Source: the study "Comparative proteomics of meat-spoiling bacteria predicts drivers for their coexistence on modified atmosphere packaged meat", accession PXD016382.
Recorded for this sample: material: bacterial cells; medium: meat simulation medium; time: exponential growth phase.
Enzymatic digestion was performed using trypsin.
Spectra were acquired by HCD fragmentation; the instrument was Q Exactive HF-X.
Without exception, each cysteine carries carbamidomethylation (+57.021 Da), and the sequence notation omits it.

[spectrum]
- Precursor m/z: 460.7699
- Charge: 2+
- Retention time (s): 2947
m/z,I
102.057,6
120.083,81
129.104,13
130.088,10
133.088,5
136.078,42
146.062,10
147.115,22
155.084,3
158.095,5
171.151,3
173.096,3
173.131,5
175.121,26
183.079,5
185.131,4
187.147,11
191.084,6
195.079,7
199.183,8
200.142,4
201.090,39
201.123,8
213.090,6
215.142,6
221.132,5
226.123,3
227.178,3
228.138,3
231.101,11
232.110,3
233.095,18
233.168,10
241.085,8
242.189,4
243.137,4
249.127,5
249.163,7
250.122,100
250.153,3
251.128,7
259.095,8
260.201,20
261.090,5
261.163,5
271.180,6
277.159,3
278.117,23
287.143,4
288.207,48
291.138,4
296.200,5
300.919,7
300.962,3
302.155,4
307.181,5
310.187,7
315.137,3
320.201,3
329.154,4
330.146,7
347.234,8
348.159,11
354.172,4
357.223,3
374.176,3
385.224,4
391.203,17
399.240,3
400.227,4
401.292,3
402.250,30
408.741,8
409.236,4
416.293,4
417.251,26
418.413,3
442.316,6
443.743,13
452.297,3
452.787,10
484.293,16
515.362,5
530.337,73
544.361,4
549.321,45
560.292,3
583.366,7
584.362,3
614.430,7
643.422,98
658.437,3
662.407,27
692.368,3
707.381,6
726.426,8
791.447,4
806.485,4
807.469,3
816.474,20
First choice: NYLIELR (confidence 99%)
Mods: none | Chemical formula: C42H69N11O12 | Theoretical neutral mass: 919.5127 Da | Mass error: +13.6 ppm
Peak labels: 102.057 -> immonium E, 136.078 -> immonium Y, 158.095 -> y1-NH3, 175.121 -> y1, 250.122 -> a2, 261.090 -> b2-NH3, 271.180 -> y2-NH3, 278.117 -> b2, 288.207 -> y2, 374.176 -> b3-NH3, 391.203 -> b3, 399.240 -> y3-H2O, 400.227 -> y3-NH3, 417.251 -> y3, 530.337 -> y4, 643.422 -> y5, 806.485 -> y6
Probably co-isolated: EELFNLR [z=2] - 259.095 -> b2, 402.250 -> y3, 549.321 -> y4, 662.407 -> y5, 791.447 -> y6